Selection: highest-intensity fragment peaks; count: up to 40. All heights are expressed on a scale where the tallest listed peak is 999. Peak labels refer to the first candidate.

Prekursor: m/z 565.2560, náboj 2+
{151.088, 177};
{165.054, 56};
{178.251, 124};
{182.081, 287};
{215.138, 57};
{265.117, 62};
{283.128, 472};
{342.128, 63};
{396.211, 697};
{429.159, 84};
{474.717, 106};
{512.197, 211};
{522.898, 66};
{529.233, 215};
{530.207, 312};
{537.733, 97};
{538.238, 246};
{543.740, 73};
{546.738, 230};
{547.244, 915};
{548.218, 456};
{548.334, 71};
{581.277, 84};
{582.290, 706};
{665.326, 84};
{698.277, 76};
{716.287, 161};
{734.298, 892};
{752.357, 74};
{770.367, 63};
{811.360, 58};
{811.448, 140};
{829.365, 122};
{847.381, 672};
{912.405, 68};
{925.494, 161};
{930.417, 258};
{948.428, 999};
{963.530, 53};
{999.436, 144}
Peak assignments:
182.081 → y1
283.128 → y2
396.211 → y3
582.290 → y4
770.367 → y6
548.218 → b5
734.298 → b6
847.381 → b7
948.428 → b8
265.117 → y2-H2O
665.326 → y5-H2O
752.357 → y6-H2O
342.128 → b3-H2O
429.159 → b4-H2O
530.207 → b5-H2O
716.287 → b6-H2O
829.365 → b7-H2O
930.417 → b8-H2O
215.138 → internal LT
Peptide: ETESTWLTY (99%)
PTMs: none; Calculated monoisotopic mass: 1128.4975 Da; Precursor mass error: -0.1 ppm; Cleavages seen: 5 of 8; Protein match: Brain and acute leukemia cytoplasmic protein (BAALC, Q8WXS3); Protein's organism: Homo sapiens; Precursor neutral mass: 1128.497 Da; Stretches of unproven order: E1-E3, S4-T5

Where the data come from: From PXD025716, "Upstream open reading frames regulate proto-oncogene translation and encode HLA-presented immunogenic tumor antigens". This one is from Homo sapiens. Sample conditions: material: CD34-enriched hematopoietic progenitor cells from mobilized blood; clinical group: benign (no hematological malignancy); extract: HLA class I peptides (W6/32 immunoaffinity); method: nano-LC-MS/MS, Orbitrap Fusion Lumos, CID, positive. The analysis was done without digesting the sample with a protease. These are CID spectra.